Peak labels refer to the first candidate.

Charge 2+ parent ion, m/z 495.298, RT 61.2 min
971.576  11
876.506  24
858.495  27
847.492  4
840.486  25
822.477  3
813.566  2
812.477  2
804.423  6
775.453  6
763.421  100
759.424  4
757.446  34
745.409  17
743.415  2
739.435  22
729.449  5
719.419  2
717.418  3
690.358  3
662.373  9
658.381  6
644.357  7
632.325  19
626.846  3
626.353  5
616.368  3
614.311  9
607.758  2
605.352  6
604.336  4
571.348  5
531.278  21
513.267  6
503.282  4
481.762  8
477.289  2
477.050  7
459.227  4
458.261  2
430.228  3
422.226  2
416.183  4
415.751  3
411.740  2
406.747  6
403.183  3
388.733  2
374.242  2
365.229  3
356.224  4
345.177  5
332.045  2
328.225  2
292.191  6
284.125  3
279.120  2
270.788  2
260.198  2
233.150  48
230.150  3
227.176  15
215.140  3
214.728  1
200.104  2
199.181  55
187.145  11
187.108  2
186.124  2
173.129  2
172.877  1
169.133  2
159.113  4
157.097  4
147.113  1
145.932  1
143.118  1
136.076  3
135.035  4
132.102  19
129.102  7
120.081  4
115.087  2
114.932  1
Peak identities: 763.42 y7 | 199.18 a2 | 233.15 y2 | 757.45 b7 | 858.50 b8 | 840.49 b8-H2O | 876.51 y8 | 739.44 b7-H2O | 132.10 y1 | 745.41 y7-H2O | 227.18 b2 | 662.37 y6 | 644.36 y6-H2O | 658.38 b6 | 729.45 a7 | 571.35 b5 | 345.18 internal-TKD | 159.11 internal-SV-CO | 215.14 y2-H2O | 230.15 internal-TK | 430.23 internal-KDSV | 403.18 internal-DSVT | 328.23 b3 | 187.11 internal-SV | 458.26 internal-LTKD
Proposed peptide: ILTKDSVTI (99%)
Modified residues: none
Formula: C44H80N10O15
Monoisotopic mass: 988.5805 Da
Intensity explained: 64%
Bond coverage: 7 of 8
Organism: Homo sapiens
Observed mass: 988.581 Da

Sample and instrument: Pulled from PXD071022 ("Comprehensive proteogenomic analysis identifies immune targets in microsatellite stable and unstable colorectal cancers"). The sample derives from Homo sapiens. Recorded for this sample: material: primary tumor tissue (colon); clinical group: gastrointestinal stromal tumor; extract: HLA class I peptides (W6/32 immunoprecipitation). Enzyme field: none; sample not digested. Analysis was carried out on Orbitrap Ascend.